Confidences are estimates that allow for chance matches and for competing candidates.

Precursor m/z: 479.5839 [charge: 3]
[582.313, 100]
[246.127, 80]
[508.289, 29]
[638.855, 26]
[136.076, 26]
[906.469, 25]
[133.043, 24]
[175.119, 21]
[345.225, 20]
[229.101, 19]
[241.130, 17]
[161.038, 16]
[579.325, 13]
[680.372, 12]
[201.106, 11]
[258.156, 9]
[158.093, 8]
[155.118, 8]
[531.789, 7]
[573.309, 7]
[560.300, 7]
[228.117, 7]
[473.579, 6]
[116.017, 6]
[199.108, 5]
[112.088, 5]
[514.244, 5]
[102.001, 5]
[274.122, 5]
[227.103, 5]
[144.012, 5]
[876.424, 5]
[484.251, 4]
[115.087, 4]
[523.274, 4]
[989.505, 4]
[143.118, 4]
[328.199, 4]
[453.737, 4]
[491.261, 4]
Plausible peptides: {"C[Carbamidomethyl]ITRPETAYGLR": 0.99}
Modifications: carbamidomethylation on C1; Calculated mass: 1435.7242 Da; Precursor mass error: +4.0 ppm; Explained intensity: 80%; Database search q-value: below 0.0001; Residues whose order the peaks leave open: P5-E6, G10-L11
Marked peaks:
- 112.09: Imm-R-NH3
- 133.04: a1+
- 136.08: Imm-Y
- 158.09: y1-NH3+
- 175.12: y1+
- 199.11: int PE-CO
- 227.10: int PE
- 246.13: a2+
- 258.16: int TR
- 274.12: b2+
- 328.20: y3-NH3+
- 345.23: y3+
- 453.74: y8++
- 473.58: precursor-H2O+++
- 484.25: int TRPE
- 491.26: y4-NH3+
- 508.29: y4+
- 514.24: b4-NH3+
- 523.27: y9-NH3++
- 531.79: y9++
- 573.31: y10-H2O++
- 579.33: y5+
- 582.31: y10++
- 638.86: y11++
- 680.37: y6+
- 906.47: y8+

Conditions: The proteins had been digested by trypsin. The spectra were recorded with HCD fragmentation.